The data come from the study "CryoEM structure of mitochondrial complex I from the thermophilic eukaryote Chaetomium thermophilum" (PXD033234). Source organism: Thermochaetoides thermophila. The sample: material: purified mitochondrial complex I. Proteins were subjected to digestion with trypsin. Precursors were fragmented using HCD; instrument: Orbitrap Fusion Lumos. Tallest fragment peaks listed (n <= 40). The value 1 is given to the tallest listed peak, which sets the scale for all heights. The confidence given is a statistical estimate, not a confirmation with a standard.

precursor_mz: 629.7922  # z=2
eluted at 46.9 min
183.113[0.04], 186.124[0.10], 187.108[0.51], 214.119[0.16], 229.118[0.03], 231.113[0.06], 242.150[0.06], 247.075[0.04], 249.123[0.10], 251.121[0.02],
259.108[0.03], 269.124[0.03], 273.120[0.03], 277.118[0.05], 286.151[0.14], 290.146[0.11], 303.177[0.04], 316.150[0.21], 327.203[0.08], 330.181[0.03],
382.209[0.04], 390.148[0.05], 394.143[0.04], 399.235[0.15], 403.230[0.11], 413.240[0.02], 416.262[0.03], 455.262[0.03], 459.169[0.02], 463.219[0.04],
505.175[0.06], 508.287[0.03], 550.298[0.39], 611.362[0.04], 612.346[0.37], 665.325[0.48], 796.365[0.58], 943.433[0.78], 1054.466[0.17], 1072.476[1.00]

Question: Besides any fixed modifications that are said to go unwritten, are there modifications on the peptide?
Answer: The answer is no.

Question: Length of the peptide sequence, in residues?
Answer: 10 residues.

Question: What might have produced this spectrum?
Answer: SVEFMDFIDR
Match probability: 0.99

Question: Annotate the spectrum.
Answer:
y8: 1072.476
y7: 943.433
y6: 796.365
b2: 187.108
y5: 665.325
y4: 550.298
b3: 316.150
y8-H2O: 1054.466
y3: 403.230
y2: 290.146
int EF-CO: 249.123
int EF: 277.118
b4: 463.219
int FMD: 394.143
int MD: 247.075
int VE: 229.118
y2-NH3: 273.120
int EF-H2O: 259.108

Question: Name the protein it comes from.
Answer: Putative dynein intermediate chain protein (CTHT_0056990, G0SCF1, Chaetomium thermophilum), residues 225 to 234.